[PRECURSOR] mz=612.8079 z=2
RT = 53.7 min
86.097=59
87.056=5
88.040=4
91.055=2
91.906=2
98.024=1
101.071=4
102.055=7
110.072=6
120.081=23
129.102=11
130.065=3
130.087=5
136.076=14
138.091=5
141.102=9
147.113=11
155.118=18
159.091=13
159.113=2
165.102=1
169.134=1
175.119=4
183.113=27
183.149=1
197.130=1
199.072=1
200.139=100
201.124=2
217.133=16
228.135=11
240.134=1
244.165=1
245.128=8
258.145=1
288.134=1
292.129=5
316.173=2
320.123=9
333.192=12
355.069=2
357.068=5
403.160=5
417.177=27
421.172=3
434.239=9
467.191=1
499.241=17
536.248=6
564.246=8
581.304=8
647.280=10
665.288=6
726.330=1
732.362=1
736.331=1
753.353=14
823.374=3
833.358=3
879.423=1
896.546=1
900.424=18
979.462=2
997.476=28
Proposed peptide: NLPFD(cam)FTWK (confidence 90%)
Modifications: carbamidomethylation on D5
Elemental formula: C60H81N13O15
Theoretical neutral mass: 1223.5975 Da
Matched intensity: 74%
Cleavages seen: 7 of 8
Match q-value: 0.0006
Neutral mass: 1223.601 Da
Annotation:
86.097 imm. L/I
87.056 a1
120.081 imm. F
129.102 y1-H2O
130.087 y1-NH3
147.113 y1
159.091 imm. W
200.139 a2
217.133 PF-CO internal
228.135 b2
245.128 PF internal
288.134 TW internal
292.129 FD(cam)-CO internal
320.123 FD(cam) internal
333.192 y2
403.160 D(cam)FT-H2O internal
417.177 PFD(cam) internal
421.172 D(cam)FT internal
434.239 y3
467.191 FD(cam)F internal
499.241 y7²⁺
564.246 PFD(cam)F internal
581.304 y4
665.288 PFD(cam)FT internal
736.331 y5-NH3
753.353 y5
900.424 y6
979.462 y7-H2O
997.476 y7

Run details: Organism of origin: Homo sapiens. The sample: strain: HEK293T; material: cells; treatment: paclitaxel (mitotic arrest); time: mitosis; medium: DMEM with 10% fetal bovine serum; extract: anti-FLAG immunoprecipitation, in-gel digest. enzyme=trypsin. Measured on Q Exactive HF (HCD).